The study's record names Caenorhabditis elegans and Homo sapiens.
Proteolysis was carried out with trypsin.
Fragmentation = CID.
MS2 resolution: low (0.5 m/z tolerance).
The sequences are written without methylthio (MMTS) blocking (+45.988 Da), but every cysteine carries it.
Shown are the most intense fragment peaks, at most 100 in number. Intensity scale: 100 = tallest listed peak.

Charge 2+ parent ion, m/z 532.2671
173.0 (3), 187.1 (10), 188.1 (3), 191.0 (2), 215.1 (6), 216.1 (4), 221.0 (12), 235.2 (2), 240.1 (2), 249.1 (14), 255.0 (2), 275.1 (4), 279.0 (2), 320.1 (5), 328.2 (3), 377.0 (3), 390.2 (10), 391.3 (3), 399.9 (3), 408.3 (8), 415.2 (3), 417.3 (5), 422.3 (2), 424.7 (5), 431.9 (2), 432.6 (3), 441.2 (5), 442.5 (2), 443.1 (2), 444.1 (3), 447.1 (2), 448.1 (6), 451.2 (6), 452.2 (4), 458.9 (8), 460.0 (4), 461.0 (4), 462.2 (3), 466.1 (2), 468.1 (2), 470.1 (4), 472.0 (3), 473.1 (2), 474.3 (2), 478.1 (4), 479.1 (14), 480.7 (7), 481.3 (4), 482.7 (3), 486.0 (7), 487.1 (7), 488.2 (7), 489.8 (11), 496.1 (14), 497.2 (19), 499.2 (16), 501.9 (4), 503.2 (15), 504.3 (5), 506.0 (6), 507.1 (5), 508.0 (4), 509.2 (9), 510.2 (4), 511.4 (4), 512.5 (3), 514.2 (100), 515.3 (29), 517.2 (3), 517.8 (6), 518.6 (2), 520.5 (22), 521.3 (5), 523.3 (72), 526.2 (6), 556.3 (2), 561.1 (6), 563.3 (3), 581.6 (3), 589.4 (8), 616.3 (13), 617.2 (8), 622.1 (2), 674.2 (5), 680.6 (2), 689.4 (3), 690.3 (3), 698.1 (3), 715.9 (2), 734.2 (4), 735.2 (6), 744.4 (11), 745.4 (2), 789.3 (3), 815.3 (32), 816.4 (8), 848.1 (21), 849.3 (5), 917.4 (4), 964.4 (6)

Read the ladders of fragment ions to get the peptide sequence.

Converting the precursor at m/z 532.2671 (2+) to neutral mass gives 1062.520 Da.

Starting from water plus a proton (19.018), the y series reads from the C-terminus:
y ion 275.1: +256.1 = maybe K/Q + K/Q
y ion 390.2: +115.1 = D
y ion 503.2: +113.0 = L/I
y ion 616.3: +113.1 = L/I
y ion 744.4: +128.1 = K/Q
y ion 815.3: +70.9 = A
y ion 964.4: +149.1 = C(+45.99)
Step from the last y ion to MH+: 99.1 = V

b ladder from the N-terminus, baseline proton = 1.007:
b2 249.1: +248.1 = a gap consistent with C(+45.99) + V, or F + T, or M(+15.99) + T
b3 320.1: +71.0 = A
b4 448.1: +128.0 = K/Q
b5 561.1: +113.0 = L/I
b6 674.2: +113.1 = L/I
b7 789.3: +115.1 = D
b ion 917.4: +128.1 = a gap consistent with K/Q, or A + G
Delta mass, final b ion to full peptide (MH+ minus water): 128.1 = K/Q

Combined: VCA(K/Q)LLD(128.1 Da)(K/Q). These steps give only the mass of each gap. I and L are not distinguished.

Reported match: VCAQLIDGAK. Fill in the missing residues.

GA accounts for the 128.1 gap (calc. 128.059).
Peptide mass: 1062.520 Da (calculated).

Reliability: 99%
Peak annotations: 523.3 [p-H2O++], 815.3 [y8+], 503.2 [y5+], 249.1 [b2+], 616.3 [y6+], 221.0 [a2+], 744.4 [y7+], 390.2 [y4+], 816.4 [y8+ 13C], 448.1 [b4+], 561.1 [b5+], 964.4 [y9+], 674.2 [b6+], 320.1 [b3+], 504.3 [y5+ 13C], 275.1 [y3+], 917.4 [b9+], 789.3 [b7+], 391.3 [y4+ 13C], 745.4 [y7+ 13C]